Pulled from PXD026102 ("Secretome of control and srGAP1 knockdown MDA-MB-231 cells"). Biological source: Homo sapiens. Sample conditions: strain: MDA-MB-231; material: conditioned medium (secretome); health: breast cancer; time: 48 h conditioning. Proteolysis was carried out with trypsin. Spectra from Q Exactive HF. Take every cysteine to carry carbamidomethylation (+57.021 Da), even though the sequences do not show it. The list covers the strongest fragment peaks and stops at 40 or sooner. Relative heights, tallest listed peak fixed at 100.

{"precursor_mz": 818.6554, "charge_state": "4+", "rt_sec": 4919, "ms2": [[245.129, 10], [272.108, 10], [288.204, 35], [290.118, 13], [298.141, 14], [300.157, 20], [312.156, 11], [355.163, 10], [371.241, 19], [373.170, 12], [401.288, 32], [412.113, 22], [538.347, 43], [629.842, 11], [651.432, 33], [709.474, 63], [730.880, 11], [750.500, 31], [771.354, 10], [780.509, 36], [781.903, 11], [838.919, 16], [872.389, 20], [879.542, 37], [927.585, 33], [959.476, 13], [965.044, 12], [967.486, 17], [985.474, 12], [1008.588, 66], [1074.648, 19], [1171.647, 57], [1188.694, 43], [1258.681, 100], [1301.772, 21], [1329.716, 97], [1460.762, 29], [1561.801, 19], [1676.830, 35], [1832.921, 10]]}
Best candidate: GIEVSSSELGMTFTGVDTMASYEEVLHLLR
Probability: 99%
Modifications: none
Intensity explained: 68%
Protein match: Calsyntenin-1 (CLSTN1, O94985)
Position in protein: 747-776
Neutral mass: 3270.592 Da
Stretches of unproven order: G1-E3, V4-G10, M11-F13, G15-V16, L29-R30
Explained peaks:
y10: 1258.681
y11: 1329.716
y8: 1008.588
y9: 1171.647
y4: 538.347
y7: 879.542
y14: 1676.830
y2: 288.204
y5: 651.432
y3: 401.288
y6: 750.500
y12: 1460.762
b3: 300.157
y13: 1561.801
y17²⁺: 967.486
y14²⁺: 838.919
int GMT: 290.118
b10: 959.476
int TGVD: 373.170
y12²⁺: 730.880
y10²⁺: 629.842
b8-H2O: 771.354
y16: 1832.921
int GMT-H2O: 272.108
Probably mixed in: GLPFQANAQDIINFFAPLKPVR, 3+, precursor 819.46. Ions: y3 371.241, y6 709.474, y7 780.509, y9 1074.648, y10 1188.694, y11 1301.772